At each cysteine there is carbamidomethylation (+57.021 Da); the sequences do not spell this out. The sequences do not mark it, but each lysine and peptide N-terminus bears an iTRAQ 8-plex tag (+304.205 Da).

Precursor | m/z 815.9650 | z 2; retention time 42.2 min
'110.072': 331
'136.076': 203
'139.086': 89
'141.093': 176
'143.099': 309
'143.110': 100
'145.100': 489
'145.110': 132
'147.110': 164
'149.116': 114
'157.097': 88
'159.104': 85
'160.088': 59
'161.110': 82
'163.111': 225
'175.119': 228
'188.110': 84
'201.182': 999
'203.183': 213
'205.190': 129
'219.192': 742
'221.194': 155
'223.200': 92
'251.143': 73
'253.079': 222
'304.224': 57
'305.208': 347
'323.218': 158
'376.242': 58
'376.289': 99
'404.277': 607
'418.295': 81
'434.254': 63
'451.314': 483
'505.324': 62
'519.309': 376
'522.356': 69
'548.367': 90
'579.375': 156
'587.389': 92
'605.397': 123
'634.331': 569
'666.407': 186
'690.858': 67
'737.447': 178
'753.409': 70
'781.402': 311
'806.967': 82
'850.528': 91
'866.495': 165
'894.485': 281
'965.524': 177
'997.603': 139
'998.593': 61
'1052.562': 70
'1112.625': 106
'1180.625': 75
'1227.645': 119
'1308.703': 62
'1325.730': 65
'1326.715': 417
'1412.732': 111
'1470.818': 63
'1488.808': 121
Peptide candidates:
1) VDDFLASGAK, 0.99
PTMs: only the fixed ones
Calculated mass: 1629.9187 Da
Error: -2.0 ppm
Bond coverage: 9 of 9
Species: Penaeus vannamei
Peak identities:
376.289: a1
404.277: b1
451.314: y1
505.324: y2-NH3
519.309: b2
522.356: y2
579.375: y3
634.331: b3
666.407: y4
737.447: y5
753.409: a4
781.402: b4
806.967: prec-H2O++
850.528: y6
866.495: a5
894.485: b5
965.524: b6
997.603: y7
1052.562: b7
1112.625: y8
1180.625: b9
1227.645: y9

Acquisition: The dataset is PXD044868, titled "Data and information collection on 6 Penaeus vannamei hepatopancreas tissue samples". Sample organism: Penaeus vannamei. Recorded for this sample: material: hepatopancreas; treatment: white spot syndrome virus infection; time: 12 h post infection. Proteins were subjected to digestion with trypsin. The measurements were made on Q Exactive HF.